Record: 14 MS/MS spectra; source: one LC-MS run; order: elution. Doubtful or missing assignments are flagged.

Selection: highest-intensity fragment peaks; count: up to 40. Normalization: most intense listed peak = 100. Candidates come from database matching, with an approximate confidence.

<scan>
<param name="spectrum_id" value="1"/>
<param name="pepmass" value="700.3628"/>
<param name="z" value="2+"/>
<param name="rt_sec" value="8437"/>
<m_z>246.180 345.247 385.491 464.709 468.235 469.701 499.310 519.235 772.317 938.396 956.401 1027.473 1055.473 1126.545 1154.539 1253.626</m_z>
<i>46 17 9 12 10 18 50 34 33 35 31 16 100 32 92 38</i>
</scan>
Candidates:
1. S[+27.9949]GDDVRNPSVVVK (prob. 40%)
2. [+27.9949]-SGDDVRNPSVVVK (prob. 35%)
The peaks do not settle the modification site.
Peak labels (best match): {"246.180": "y2", "345.247": "y3", "469.701": "b9-H2O^2+", "499.310": "y9^2+", "519.235": "b10-H2O^2+", "772.317": "b7", "938.396": "b9-H2O", "956.401": "b9", "1027.473": "a10", "1055.473": "b10", "1126.545": "a11", "1154.539": "b11"}

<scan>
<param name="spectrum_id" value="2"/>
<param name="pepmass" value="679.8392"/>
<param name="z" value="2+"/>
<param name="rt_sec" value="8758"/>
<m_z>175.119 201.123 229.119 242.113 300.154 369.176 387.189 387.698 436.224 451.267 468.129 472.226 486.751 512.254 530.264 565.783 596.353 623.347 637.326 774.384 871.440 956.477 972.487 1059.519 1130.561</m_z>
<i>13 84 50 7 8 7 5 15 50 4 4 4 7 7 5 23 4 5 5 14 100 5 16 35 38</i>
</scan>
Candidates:
1. DIASTPHE[+57.0215]LYR (prob. 65%)
2. DIASTPH[+57.0215]ELYR (prob. 10%)
The peaks do not settle the modification site.
Peak labels (best match): {"175.119": "y1", "201.123": "a2", "229.119": "b2", "300.154": "b3", "369.176": "b4-H2O", "387.189": "b4", "387.698": "y5^2+", "436.224": "y6^2+", "451.267": "y3", "486.751": "y7^2+", "530.264": "y8^2+", "565.783": "y9^2+", "637.326": "y4", "774.384": "y5", "871.440": "y6", "972.487": "y7", "1059.519": "y8", "1130.561": "y9"}

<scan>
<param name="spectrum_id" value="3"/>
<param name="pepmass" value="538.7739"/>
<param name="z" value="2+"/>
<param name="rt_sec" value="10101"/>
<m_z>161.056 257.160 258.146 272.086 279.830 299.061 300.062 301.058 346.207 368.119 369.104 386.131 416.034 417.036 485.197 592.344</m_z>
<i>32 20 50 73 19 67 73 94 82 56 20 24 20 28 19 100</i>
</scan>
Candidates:
1. [+27.9949]-DQNVFVAQK (prob. 80%)
Peak labels: {"257.160": "y2-H2O", "258.146": "y2-NH3", "272.086": "b2", "346.207": "y3", "368.119": "b3-H2O", "369.104": "b3-NH3", "386.131": "b3", "485.197": "b4", "592.344": "y5"}

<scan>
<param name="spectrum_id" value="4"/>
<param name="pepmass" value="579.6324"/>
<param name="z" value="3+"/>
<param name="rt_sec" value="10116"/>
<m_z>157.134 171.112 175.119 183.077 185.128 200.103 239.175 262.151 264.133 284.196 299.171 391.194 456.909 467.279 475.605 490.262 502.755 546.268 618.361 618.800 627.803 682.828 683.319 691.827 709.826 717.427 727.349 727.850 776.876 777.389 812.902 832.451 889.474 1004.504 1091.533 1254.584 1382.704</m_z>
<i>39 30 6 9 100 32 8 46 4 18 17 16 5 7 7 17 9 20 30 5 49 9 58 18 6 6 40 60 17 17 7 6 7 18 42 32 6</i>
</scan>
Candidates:
1. IAVAQYSDD[+57.0215]VKVESR (prob. 40%)
2. IAVAQYSD[+57.0215]DVKVESR (prob. 35%)
The peaks do not settle the modification site.
Peak labels (best match): {"157.134": "a2", "171.112": "internal AV", "175.119": "y1", "185.128": "b2", "200.103": "internal AQ", "262.151": "y2", "284.196": "b3", "299.171": "internal VAQ", "391.194": "y3", "490.262": "y4", "502.755": "y8^2+", "546.268": "y9^2+", "618.361": "y5", "618.800": "y10-H2O^2+", "627.803": "y10^2+", "682.828": "y11-H2O^2+", "683.319": "y11-NH3^2+", "691.827": "y11^2+", "717.427": "y6", "727.349": "y12^2+", "727.850": "y12^2+ 13C", "776.876": "y13^2+", "889.474": "y7", "1004.504": "y8", "1091.533": "y9", "1254.584": "y10"}

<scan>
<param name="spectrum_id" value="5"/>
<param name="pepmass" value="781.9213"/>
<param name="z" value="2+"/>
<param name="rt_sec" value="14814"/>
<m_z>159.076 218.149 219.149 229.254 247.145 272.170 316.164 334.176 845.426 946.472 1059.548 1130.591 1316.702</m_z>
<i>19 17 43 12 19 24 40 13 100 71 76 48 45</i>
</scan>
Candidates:
1. VFSVAITPD[-18.0106]HLEPR (prob. 65%)
2. VFSVAITPDHLE[-18.0106]PR (prob. 15%)
The peaks do not settle the modification site.
Source protein: Collagen alpha-1(VI) chain (COL6A1, P12109)
Location: 186-199
Protein's organism: Homo sapiens
Peak labels (best match): {"219.149": "a2", "247.145": "b2", "272.170": "y2", "316.164": "b3-H2O", "334.176": "b3", "845.426": "y7", "946.472": "y8", "1059.548": "y9", "1130.591": "y10", "1316.702": "y12"}

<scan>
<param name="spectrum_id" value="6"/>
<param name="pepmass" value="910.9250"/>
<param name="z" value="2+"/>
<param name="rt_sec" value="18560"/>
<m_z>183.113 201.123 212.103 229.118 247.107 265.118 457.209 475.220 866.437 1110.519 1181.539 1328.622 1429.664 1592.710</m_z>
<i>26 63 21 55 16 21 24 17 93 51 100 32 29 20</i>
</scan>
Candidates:
1. EVYTFAS[+27.9949]EPNDVFFK (prob. 40%)
Peak labels: {"201.123": "a2", "212.103": "internal PN", "229.118": "b2", "247.107": "internal YT-H2O", "265.118": "internal YT", "475.220": "b4-H2O", "866.437": "y7", "1110.519": "y9", "1181.539": "y10", "1328.622": "y11", "1429.664": "y12", "1592.710": "y13"}

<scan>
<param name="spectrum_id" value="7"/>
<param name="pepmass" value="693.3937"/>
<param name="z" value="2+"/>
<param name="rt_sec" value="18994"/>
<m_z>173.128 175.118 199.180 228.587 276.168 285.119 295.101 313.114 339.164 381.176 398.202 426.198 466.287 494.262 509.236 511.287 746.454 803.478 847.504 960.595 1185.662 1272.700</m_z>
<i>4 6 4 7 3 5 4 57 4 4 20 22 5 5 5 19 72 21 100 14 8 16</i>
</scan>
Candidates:
1. LSD[-18.0106]AGITPLFLTR (prob. 85%)
Chemical formula: C64H104N16O18
Matched intensity: 81%
Backbone bonds with an ion: 7 of 12
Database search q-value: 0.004
Source protein: Collagen alpha-3(VI) chain (COL6A3, P12111)
Location: 2533-2545
Protein's organism: Homo sapiens
Peak labels: {"173.128": "a2", "175.118": "y1", "276.168": "y2", "313.114": "internal SD[-18.0106]AG", "339.164": "internal D[-18.0106]AGI", "398.202": "a5", "426.198": "b5", "746.454": "y6", "847.504": "y7", "960.595": "y8", "1185.662": "y11", "1272.700": "y12"}

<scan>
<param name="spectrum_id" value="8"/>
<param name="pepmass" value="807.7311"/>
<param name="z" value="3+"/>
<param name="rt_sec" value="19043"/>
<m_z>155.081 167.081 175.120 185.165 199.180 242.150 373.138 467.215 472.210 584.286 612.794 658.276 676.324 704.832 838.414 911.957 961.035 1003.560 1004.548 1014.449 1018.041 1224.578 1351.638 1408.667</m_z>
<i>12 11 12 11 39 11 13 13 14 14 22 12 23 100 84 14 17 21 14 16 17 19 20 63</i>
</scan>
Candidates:
1. LLQDEFPGIPSPLDAAVE[+57.0215]C[+57.0215]HR (prob. 35%)
Peak labels: {"155.081": "internal PG", "175.120": "y1", "199.180": "a2", "242.150": "internal LQ", "373.138": "internal QDE", "472.210": "y3", "612.794": "y10^2+", "658.276": "y4", "704.832": "y12^2+", "838.414": "y15^2+", "911.957": "y16^2+", "1014.449": "y8", "1224.578": "y10", "1408.667": "y12"}

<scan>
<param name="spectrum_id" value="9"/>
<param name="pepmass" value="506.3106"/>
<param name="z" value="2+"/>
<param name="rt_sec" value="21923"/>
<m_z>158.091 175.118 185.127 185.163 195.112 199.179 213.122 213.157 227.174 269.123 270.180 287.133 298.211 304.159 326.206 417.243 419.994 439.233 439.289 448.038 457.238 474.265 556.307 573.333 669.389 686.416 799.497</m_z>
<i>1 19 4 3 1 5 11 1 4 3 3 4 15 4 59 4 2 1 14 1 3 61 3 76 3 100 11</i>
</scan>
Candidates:
1. [+27.9949]-ALILVGLER (prob. 90%)
Chemical formula: C46H82N12O13
Matched intensity: 98%
Backbone bonds with an ion: 7 of 8
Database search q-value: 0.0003
Source protein: Collagen alpha-3(VI) chain (COL6A3, P12111)
Location: 1976-1984
Protein's organism: Homo sapiens
Peak labels: {"158.091": "y1-NH3", "175.118": "y1", "185.127": "a2", "185.163": "internal LV-CO", "195.112": "b2-H2O", "199.179": "internal LI-CO", "213.122": "b2", "213.157": "internal LV", "227.174": "internal LI", "270.180": "internal LVG", "287.133": "y2-NH3", "298.211": "a3", "304.159": "y2", "326.206": "b3", "417.243": "y3", "439.289": "b4", "457.238": "y4-NH3", "474.265": "y4", "556.307": "y5-NH3", "573.333": "y5", "669.389": "y6-NH3", "686.416": "y6", "799.497": "y7"}

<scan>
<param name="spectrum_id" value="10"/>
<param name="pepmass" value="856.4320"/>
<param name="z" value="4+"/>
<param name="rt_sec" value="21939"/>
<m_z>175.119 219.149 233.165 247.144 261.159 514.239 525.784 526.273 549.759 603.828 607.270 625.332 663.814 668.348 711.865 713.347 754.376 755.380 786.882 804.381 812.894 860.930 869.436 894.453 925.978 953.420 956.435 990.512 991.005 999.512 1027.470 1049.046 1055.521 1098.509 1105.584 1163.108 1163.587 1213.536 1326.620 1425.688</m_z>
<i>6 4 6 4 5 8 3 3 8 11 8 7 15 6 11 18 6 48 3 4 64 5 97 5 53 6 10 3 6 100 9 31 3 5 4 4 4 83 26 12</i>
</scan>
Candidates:
1. PYPPAVESDAADIVFLIDSSEGVRPD[-18.0106]GFAHIR (prob. 35%)
2. YPPPAVESDAADIVFLIDSSEGVRPD[-18.0106]GFAHIR (prob. 35%)
The order of two neighbouring residues is in doubt.
Peak labels (best match): {"175.119": "y1", "219.149": "internal VF-CO", "233.165": "internal FL-CO", "247.144": "internal VF", "261.159": "internal FL", "525.784": "y9^2+", "603.828": "y11^2+", "625.332": "b6", "668.348": "y12^2+", "711.865": "y13^2+", "754.376": "b7", "755.380": "y14^2+", "804.381": "y15-NH3^2+", "812.894": "y15^2+", "860.930": "y16-NH3^2+", "869.436": "y16^2+", "894.453": "y8", "925.978": "y17^2+", "956.435": "b9", "990.512": "y18-H2O^2+", "991.005": "y18-NH3^2+", "999.512": "y18^2+", "1027.470": "b10", "1049.046": "y19^2+", "1098.509": "b11", "1105.584": "y20^2+", "1163.108": "y21^2+", "1213.536": "b12", "1326.620": "b13", "1425.688": "b14"}

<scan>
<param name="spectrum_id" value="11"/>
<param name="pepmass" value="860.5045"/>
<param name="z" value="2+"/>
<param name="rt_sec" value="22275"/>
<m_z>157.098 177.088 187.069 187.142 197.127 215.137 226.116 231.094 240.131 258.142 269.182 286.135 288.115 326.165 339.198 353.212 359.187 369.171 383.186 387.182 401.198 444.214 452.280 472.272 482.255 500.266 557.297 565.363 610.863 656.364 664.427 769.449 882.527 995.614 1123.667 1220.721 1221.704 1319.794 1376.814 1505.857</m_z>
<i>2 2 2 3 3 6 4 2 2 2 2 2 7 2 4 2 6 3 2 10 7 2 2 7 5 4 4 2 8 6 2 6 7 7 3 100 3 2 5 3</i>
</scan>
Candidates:
1. ITEGVPQLLIVLTAD[-18.0106]R (prob. 45%)
2. ITEGVPQLLIVLT[-18.0106]ADR (prob. 40%)
The peaks do not settle the modification site.
Source protein: Collagen alpha-3(VI) chain (COL6A3, P12111)
Location: 1128-1143
Protein's organism: Homo sapiens
Peak labels (best match): {"187.069": "internal EG", "187.142": "a2", "197.127": "b2-H2O", "215.137": "b2", "226.116": "internal PQ", "231.094": "internal TE", "286.135": "internal EGV", "288.115": "internal TEG", "326.165": "b3-H2O", "339.198": "internal PQL", "383.186": "b4-H2O", "387.182": "internal TEGV", "401.198": "b4", "444.214": "y4", "452.280": "internal PQLL", "472.272": "a5", "482.255": "b5-H2O", "500.266": "b5", "557.297": "y5", "565.363": "internal PQLLI", "610.863": "y11^2+", "656.364": "y6", "664.427": "internal PQLLIV", "769.449": "y7", "882.527": "y8", "995.614": "y9", "1123.667": "y10", "1220.721": "y11", "1319.794": "y12", "1376.814": "y13", "1505.857": "y14"}

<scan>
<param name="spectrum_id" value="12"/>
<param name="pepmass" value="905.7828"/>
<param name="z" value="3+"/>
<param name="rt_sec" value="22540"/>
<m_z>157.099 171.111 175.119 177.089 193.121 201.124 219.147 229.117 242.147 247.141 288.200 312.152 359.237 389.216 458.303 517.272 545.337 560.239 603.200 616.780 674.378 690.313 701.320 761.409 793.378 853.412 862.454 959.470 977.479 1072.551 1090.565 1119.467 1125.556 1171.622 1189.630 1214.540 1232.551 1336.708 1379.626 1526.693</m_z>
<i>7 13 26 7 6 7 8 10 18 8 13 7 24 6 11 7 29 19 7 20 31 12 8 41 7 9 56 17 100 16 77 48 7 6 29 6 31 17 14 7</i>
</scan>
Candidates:
1. AVAFQDC[+57.0215]P[+15.9949]VDLFFVLDTSESVALR (prob. 70%)
Peak labels: {"171.111": "b2", "175.119": "y1", "201.124": "internal DL-CO", "219.147": "internal FV-CO", "229.117": "internal DL", "242.147": "b3", "247.141": "internal FV", "288.200": "y2", "359.237": "y3", "389.216": "b4", "458.303": "y4", "517.272": "b5", "545.337": "y5", "674.378": "y6", "761.409": "y7", "862.454": "y8", "959.470": "y9-H2O", "977.479": "y9", "1072.551": "y10-H2O", "1090.565": "y10", "1119.467": "b10", "1171.622": "y11-H2O", "1189.630": "y11", "1214.540": "b11-H2O", "1232.551": "b11", "1336.708": "y12", "1379.626": "b12", "1526.693": "b13"}

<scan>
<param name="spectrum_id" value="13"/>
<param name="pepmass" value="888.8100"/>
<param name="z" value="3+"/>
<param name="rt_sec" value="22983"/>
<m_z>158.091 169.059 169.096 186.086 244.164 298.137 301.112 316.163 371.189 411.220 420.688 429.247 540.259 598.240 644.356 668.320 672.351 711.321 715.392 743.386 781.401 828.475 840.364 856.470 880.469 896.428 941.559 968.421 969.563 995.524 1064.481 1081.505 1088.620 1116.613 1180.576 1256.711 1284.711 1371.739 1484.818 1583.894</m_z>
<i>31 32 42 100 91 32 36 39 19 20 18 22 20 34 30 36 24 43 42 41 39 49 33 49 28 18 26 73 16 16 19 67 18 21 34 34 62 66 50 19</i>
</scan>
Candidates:
1. NADPAELEQIVLS[+27.9949]PAFILAAESLPK (prob. 40%)
2. NADPAELEQIVLSPAFILAAES[+27.9949]LPK (prob. 35%)
The peaks do not settle the modification site.
Peak labels (best match): {"158.091": "a2", "169.059": "b2-NH3", "169.096": "internal PA", "186.086": "b2", "244.164": "y2", "298.137": "internal PAE", "301.112": "b3", "316.163": "internal PAF", "371.189": "internal LEQ", "411.220": "internal PAEL", "429.247": "internal PAFI", "540.259": "internal PAELE", "598.240": "b6", "644.356": "y6", "668.320": "internal PAELEQ", "711.321": "b7", "715.392": "y7", "828.475": "y8", "840.364": "b8", "941.559": "y9", "968.421": "b9", "1064.481": "b10-NH3", "1081.505": "b10", "1088.620": "y10", "1180.576": "b11", "1256.711": "y12", "1371.739": "y13", "1484.818": "y14", "1583.894": "y15"}

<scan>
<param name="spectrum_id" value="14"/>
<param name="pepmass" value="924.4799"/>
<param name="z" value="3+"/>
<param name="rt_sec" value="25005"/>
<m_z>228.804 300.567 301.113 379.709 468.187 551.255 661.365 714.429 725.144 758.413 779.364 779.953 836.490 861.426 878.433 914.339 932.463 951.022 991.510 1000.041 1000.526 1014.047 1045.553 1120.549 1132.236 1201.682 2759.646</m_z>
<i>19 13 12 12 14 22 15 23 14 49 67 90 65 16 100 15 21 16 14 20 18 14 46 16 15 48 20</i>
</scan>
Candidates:
1. ESIVTEELIVVTSYTLGQC[+57.0215]RQSEK isolated at M+2 (prob. 60%)
Peak labels: {"779.364": "y13^2+", "878.433": "y15^2+", "991.510": "y17^2+", "1120.549": "y19^2+"}

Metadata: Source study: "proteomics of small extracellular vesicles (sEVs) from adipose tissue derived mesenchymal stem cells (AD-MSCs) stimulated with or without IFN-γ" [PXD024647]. The analysed material came from Homo sapiens. Passage 4 cells conditioned serum-free 48 h; supernatant cleared, 0.22 µm filtered, ultracentrifuged at 210,000 g and PBS-washed; DTT/iodoacetamide, trypsin digestion; nanoLC (L-column2 ODS, 50 cm) on Q Exactive Plus, Mascot and Scaffold spectral counting. Sample details: strain: adipose tissue-derived mesenchymal stem cells (passage 4); material: small extracellular vesicles from culture supernatant; treatment: interferon gamma pre-conditioning; medium: serum-free advanced DMEM with GlutaMAX; time: 48 h conditioning; extract: ultracentrifugation-enriched small extracellular vesicles, tryptic digest. Proteolytic enzyme: trypsin.